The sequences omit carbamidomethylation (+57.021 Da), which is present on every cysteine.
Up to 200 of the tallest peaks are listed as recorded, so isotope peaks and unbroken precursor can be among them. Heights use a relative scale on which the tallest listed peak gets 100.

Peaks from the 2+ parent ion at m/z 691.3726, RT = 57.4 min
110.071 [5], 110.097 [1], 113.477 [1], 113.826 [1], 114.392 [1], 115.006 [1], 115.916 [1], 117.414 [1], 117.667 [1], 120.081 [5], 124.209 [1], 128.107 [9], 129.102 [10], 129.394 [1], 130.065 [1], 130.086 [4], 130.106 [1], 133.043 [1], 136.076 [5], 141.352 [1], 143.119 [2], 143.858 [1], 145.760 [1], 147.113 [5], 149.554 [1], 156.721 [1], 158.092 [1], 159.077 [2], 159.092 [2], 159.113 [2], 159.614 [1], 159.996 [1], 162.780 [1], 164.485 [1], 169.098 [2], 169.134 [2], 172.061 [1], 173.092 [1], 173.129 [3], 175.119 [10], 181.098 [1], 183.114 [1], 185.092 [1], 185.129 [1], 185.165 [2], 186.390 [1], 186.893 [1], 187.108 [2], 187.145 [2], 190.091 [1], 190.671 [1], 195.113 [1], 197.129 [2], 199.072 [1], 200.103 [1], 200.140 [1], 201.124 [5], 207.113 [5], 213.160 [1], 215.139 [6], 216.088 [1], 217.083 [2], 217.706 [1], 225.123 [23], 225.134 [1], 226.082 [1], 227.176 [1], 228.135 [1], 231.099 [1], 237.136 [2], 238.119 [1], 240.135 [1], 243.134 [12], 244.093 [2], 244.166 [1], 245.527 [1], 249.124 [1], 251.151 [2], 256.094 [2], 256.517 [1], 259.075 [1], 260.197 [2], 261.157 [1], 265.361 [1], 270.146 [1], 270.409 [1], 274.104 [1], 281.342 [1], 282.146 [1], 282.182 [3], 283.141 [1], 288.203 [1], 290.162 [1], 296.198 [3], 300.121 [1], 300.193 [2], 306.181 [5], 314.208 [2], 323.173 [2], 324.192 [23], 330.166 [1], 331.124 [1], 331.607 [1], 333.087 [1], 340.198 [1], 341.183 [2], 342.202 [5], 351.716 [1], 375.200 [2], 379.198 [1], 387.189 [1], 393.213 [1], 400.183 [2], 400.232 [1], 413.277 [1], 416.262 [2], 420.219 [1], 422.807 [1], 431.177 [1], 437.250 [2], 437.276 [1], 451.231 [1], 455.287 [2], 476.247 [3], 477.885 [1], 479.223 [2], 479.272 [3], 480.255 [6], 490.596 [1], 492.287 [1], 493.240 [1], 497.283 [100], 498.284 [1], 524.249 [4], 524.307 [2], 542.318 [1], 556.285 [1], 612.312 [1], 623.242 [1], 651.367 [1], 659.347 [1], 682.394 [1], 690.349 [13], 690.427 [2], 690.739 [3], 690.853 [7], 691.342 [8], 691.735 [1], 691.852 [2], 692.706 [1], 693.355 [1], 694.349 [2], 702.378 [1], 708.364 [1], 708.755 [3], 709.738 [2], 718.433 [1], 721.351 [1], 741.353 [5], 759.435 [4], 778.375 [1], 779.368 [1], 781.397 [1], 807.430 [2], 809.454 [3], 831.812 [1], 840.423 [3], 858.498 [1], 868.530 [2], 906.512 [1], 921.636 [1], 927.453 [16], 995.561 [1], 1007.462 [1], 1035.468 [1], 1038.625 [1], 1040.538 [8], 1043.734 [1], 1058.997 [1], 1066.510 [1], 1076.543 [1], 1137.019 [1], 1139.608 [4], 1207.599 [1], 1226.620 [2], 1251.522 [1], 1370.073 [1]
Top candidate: (+42.01)-LSVISVEDPPQR
How sure: 99%
Molecular formula: C60H100N16O21 | Bond coverage: 9 of 11 | Protein match: Electron transfer flavoprotein subunit beta (ETFB, P38117) | Protein positions: 222-233 | Species: Homo sapiens | Precursor neutral mass: 1380.731 Da
Labelled peaks: 128.11 [a1] | 158.09 [y1-17] | 159.11 [SV-28 internal] | 169.10 [SV-18 internal] | 173.13 [IS-28 internal] | 175.12 [y1] | 183.11 [IS-18 internal] | 185.17 [VI-28 internal] | 187.11 [SV internal] | 195.11 [PP internal] | 201.12 [IS internal] | 213.16 [VI internal] | 215.14 [a2] | 225.12 [b2-18] | 243.13 [b2] | 282.18 [SVI-18 internal] | 300.19 [SVI internal] | 314.21 [a3] | 323.17 [PPQ internal] | 324.19 [b3-18] | 342.20 [b3] | 400.23 [y3] | 431.18 [SVED internal] | 437.28 [b4-18] | 455.29 [b4] | 479.27 [y4-18] | 480.26 [y4-17] | 497.28 [y4] | 498.28 [y4 13C] | 524.31 [b5-18] | 542.32 [b5] | 612.31 [y5] | 741.35 [y6] | 840.42 [y7] | 927.45 [y8] | 1040.54 [y9] | 1139.61 [y10]

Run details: Biological source: Homo sapiens. The digestion used trypsin. These are HCD spectra.